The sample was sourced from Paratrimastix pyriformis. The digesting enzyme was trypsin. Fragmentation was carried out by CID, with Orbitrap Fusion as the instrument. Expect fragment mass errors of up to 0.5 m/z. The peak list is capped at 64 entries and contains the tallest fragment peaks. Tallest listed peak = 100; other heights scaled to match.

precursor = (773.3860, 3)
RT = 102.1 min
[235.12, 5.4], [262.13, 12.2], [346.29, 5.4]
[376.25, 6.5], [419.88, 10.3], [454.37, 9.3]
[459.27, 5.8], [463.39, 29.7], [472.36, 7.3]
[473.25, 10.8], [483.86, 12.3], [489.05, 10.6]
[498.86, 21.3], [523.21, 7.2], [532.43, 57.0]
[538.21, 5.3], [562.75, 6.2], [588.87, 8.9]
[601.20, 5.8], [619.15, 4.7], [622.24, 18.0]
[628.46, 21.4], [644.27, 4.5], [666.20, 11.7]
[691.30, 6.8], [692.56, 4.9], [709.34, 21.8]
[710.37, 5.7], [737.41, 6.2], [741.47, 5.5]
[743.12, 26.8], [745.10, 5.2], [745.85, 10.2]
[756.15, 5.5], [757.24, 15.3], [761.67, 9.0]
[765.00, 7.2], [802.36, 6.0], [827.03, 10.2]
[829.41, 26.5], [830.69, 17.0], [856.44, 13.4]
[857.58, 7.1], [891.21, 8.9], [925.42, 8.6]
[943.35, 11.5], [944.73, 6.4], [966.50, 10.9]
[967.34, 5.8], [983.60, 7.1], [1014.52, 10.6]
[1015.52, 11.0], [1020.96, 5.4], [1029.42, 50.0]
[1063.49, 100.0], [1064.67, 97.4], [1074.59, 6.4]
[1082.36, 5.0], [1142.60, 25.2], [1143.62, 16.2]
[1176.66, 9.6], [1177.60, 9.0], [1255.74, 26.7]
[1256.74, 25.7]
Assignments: y2 +SR 262.13; y4 +FE 538.21; y5 +Q 666.20; y6 +Y 829.41; y7++ +H 483.86; y8 +P 1063.49; y8++ 532.43; y9 +L 1176.66; y9++ 588.87; b3 +(+229.16)-TGA 459.27; b4 +Y 622.24; b5 +S 709.34; b6 +F 856.44; b7 +S 943.35; b8 +A 1014.52; b9 +Q 1142.60; b10 +L 1255.74; b10++ 628.46; b12++ +PH 745.85; b13++ +Y 827.03; b14++ +Q 891.21; b16++ +FE 1029.42; b5-H2O 691.30; b7-H2O 925.42; b9-H2O++ 562.75; b5 13C 710.37; b6 13C 857.58; b9 13C 1143.62; y9 13C 1177.60; b10 13C 1256.74
Putative IDs:
* (+229.16)-TGAYSFSAQLPHYQFESR: almost certain, 99%
Mods: a TMT 6/10/11-plex tag on the N-terminus | Chemical formula: C103[13C]4H153N26[15N]O31 | Mass error: +1.4 ppm | Intensity explained: 58% | Cleavages seen: 13 of 17 | Source protein: Nodal modulator 3 (PAPYR_3891, A0ABQ8UQM5) | Location: 361-378 | Taxon: Paratrimastix pyriformis | Measured neutral mass: 2317.136 Da | Order not shown by the fragments: T1-A3, F15-E16, S17-R18